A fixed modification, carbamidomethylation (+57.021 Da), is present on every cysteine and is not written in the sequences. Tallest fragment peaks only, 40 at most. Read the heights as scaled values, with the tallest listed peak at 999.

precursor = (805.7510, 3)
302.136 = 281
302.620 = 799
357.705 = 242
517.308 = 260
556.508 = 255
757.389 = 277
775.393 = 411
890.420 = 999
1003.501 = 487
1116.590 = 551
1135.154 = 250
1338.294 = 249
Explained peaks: y5 = 517.31; y7 +EE = 775.39; y8 +D = 890.42; y9 +L = 1003.50; y10 +L = 1116.59; b3 +TAE = 302.14; b7 = 757.39
Putative IDs: {"TAEWLGVDLQSVLLDEEAIASR": 0.90}
PTMs: none | Theoretical neutral mass: 2414.2329 Da | Intensity explained: 65% | Backbone bonds with an ion: 7 of 21 | Protein match: Glutamine amidotransferase type-2 domain-containing protein (ASPBRDRAFT_56754, A0A1L9UEC3) | Protein positions: 330-351 | Organism: Aspergillus brasiliensis | Precursor neutral mass: 2414.231 Da

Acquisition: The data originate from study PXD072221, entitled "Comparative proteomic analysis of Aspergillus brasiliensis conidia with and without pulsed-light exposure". Derived from Aspergillus brasiliensis CBS 101740. Experimental condition: strain: CBS 101740; material: conidia; treatment: untreated control; dose: 0 J/cm2. Proteins were subjected to digestion with trypsin. Instrument for these spectra: Q Exactive HF.